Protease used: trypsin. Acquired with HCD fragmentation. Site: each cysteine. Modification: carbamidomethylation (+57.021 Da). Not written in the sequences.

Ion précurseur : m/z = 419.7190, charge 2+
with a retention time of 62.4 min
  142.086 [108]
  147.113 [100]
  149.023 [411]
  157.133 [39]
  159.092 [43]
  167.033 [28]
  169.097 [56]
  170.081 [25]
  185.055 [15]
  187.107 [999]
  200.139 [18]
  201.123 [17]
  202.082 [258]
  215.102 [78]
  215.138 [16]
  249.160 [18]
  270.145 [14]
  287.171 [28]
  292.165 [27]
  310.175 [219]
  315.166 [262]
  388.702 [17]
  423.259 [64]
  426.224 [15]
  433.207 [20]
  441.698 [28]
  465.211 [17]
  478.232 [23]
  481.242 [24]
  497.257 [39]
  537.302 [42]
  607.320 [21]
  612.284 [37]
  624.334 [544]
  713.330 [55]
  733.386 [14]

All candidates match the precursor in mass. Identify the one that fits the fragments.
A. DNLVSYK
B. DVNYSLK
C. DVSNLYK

It's C: DVSNLYK. The matched b and y ions number 2 for A, 3 for B and 6 for C.

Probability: 0.99
Peak identities: a(2) (187.107) | y(5) (624.334) | int. SNL (315.166) | int. SN (202.082) | y(2) (310.175) | y(1) (147.113) | b(2) (215.102) | y(3) (423.259) | y(4) (537.302) | y(2)-H2O (292.165) | int. SNLY (478.232)